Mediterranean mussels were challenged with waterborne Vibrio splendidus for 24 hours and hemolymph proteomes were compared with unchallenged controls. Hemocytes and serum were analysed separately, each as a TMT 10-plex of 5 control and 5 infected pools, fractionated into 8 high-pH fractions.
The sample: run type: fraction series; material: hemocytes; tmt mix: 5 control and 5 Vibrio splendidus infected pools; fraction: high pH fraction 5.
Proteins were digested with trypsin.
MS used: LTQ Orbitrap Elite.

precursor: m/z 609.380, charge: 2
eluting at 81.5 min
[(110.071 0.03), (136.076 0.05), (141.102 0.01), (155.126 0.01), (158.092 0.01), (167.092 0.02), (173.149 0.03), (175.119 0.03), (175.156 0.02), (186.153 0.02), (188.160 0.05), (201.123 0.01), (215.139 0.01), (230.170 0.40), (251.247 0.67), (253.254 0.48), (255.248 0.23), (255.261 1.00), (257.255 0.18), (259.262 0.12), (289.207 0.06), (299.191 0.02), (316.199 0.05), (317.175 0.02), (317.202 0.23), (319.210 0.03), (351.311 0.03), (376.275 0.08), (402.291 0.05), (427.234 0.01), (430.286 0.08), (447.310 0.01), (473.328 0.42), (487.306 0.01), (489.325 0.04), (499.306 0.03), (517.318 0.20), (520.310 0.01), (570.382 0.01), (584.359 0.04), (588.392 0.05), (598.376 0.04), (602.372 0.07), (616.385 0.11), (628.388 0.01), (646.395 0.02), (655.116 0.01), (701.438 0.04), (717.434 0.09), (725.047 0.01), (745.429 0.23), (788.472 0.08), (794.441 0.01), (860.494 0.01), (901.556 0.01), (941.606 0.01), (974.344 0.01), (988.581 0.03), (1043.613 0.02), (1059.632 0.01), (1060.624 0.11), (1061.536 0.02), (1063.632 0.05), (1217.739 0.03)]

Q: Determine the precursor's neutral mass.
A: By the relation M = (m/z − 1.00728) × 2, M is 1216.745 Da.

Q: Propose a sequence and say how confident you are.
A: [+229.1629]-SISVEPK[+229.1629], near certain

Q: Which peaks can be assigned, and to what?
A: 230.170 -> whole tag, 289.207 -> a1, 317.202 -> b1, 376.275 -> y1, 402.291 -> a2, 430.286 -> b2, 473.328 -> y2, 489.325 -> a3, 499.306 -> b3-H2O, 517.318 -> b3, 584.359 -> y3-H2O, 588.392 -> a4, 598.376 -> b4-H2O, 602.372 -> y3, 616.385 -> b4, 701.438 -> y4, 717.434 -> a5, 745.429 -> b5, 788.472 -> y5, 901.556 -> y6

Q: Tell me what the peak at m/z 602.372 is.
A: It is y3 at m/z 602.372: the last 3 residues (EPK), charge 1+.